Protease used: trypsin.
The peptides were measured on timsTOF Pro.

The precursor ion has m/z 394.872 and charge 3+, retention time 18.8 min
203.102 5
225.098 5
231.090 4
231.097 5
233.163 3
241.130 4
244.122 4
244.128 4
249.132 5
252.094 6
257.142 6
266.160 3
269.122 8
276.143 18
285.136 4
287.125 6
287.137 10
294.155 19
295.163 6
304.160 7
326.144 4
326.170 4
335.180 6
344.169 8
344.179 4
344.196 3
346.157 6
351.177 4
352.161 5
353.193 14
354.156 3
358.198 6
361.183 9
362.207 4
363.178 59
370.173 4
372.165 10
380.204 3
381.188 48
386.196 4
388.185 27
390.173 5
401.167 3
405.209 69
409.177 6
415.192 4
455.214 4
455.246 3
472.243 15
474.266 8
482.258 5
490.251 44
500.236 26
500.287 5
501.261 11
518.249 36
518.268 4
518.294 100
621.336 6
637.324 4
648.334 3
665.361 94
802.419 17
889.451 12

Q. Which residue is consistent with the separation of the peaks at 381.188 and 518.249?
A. Between the peaks lies a gap of 137.061, matching histidine (H), for which the residue mass is 137.059.

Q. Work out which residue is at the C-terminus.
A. Arginine, written R.

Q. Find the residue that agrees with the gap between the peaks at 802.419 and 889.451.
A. The two peaks differ by 87.032; this matches serine (S), residue mass 87.032.

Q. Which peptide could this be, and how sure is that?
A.
  HGVSHFITER - confident

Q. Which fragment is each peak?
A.
203.102 → internal TE-28
225.098 → internal SH
231.097 → internal TE
244.128 → internal GVS
266.160 → a(3)
276.143 → b(3)-18
285.136 → internal HF
287.137 → y(2)-17
294.155 → b(3)
304.160 → y(2)
326.170 → internal ITE-18
344.179 → internal ITE
344.196 → internal FIT-18
353.193 → a(4)
354.156 → internal SHF-18
362.207 → internal FIT
363.178 → b(4)-18
372.165 → internal SHF
381.188 → b(4)
388.185 → y(3)-17
405.209 → y(3)
490.251 → a(5)
500.236 → b(5)-18
500.287 → y(4)-18
501.261 → y(4)-17
518.249 → b(5)
518.294 → y(4)
648.334 → y(5)-17
665.361 → y(5)
802.419 → y(6)
889.451 → y(7)

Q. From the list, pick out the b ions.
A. b3, b4 and b5.

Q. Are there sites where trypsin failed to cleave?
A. Zero missed sites.

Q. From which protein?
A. Succinate dehydrogenase hydrophobic membrane anchor subunit (CCNA_03643, A0A0H3CDM8), residues 39 to 48.

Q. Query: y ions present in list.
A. y2, y3, y4, y5, y6 and y7.